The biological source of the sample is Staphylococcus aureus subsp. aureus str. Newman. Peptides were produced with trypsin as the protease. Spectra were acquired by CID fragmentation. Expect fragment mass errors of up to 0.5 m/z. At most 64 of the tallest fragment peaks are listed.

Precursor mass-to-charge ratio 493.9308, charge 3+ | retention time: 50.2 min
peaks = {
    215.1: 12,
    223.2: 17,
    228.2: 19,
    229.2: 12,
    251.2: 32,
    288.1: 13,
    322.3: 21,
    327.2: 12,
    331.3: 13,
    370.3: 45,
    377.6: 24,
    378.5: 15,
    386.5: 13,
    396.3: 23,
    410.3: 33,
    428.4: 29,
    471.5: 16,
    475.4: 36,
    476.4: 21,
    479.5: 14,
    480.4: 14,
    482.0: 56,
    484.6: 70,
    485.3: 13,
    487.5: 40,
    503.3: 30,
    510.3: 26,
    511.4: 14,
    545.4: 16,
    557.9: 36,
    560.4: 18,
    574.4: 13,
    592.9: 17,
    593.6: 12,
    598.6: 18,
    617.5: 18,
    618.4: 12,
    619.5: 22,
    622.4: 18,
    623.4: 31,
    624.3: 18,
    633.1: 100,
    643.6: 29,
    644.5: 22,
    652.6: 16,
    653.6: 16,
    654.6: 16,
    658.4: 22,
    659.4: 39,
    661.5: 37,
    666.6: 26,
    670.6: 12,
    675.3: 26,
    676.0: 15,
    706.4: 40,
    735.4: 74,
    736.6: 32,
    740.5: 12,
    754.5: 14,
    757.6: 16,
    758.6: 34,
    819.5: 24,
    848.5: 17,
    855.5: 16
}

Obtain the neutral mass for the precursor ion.
1478.771 Da, i.e. (m/z − 1.00728) × 3.

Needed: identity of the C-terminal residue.
Residue: arginine (R).

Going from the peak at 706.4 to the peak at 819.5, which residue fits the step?
The gap equals 113.1 and corresponds to leucine or isoleucine (L/I), which has a residue mass of 113.1.

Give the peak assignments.
288.1 [y(2) +IR], 503.3 [y(4) +SQ], 574.4 [y(5) +A], 661.5 [y(6) +S], 331.3 [y(6) 2+], 706.4 [b(6)], 819.5 [b(7) +I], 410.3 [b(7) 2+], 653.6 [b(12) 2+]

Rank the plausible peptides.
1) GEKDIYISASQIR, probability 95%

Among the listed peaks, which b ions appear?
b6, b7 and b12.

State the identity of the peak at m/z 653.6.
Ion b(12) 2+ is the peak at m/z 653.6: the first 12 residues (GEKDIYISASQI), charge 2+.

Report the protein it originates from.
Transcription termination factor Rho (rho, A0A0H3KHZ8), residues 86 to 98.